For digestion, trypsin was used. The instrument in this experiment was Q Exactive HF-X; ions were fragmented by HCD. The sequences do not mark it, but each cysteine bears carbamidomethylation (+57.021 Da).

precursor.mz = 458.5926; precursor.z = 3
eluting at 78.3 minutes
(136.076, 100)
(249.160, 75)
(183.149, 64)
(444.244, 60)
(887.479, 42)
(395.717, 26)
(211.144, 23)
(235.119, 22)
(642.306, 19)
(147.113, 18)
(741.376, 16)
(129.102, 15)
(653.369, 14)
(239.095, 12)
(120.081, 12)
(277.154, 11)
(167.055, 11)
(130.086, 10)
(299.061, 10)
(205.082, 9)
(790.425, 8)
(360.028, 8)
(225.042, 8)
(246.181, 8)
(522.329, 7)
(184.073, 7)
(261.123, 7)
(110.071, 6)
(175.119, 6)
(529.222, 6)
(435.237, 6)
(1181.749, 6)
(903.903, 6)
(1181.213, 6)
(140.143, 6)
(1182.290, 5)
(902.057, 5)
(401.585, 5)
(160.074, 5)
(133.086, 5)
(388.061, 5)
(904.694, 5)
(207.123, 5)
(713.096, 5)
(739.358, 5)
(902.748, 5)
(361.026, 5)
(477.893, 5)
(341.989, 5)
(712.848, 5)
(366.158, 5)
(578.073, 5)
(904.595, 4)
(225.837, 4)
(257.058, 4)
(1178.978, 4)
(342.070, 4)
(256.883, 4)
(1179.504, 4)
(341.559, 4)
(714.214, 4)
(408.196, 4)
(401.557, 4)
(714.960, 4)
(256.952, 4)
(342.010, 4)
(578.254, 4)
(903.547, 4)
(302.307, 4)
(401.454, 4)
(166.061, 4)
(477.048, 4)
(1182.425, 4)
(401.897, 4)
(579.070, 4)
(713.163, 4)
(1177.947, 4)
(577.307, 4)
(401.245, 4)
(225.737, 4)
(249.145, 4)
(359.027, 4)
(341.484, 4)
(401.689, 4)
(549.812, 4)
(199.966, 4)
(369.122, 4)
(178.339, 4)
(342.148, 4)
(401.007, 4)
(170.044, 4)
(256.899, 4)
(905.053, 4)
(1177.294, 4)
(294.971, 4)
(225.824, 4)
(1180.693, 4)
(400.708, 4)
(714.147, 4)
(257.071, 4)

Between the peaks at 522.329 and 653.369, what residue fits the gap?
Gap of 131.040 observed, consistent with residue mass 131.040 for methionine (M).

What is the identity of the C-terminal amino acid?
Residue: lysine (K).

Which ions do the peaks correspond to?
[(110.071, "imm H"), (129.102, "y1-18"), (130.086, "y1-17"), (136.076, "imm Y"), (147.113, "y1"), (183.149, "internal-PL-28"), (207.123, "internal-PH-28"), (211.144, "internal-PL"), (235.119, "internal-PH"), (246.181, "y2"), (249.160, "a2"), (261.123, "internal-YP"), (277.154, "b2"), (366.158, "internal-PHM"), (395.717, "y6(2+)"), (408.196, "internal-MYI"), (444.244, "y7(2+)"), (522.329, "y4"), (529.222, "internal-PHMY"), (642.306, "internal-PHMYI"), (653.369, "y5"), (739.358, "internal-PLPHMY"), (741.376, "internal-PHMYIV"), (790.425, "y6"), (887.479, "y7")]

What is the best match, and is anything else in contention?
IYPLPHMYIVK
Certainty: 99%
Could also be: none

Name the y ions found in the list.
y1, y2, y4, y5, y6 and y7.

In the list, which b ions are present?
b2.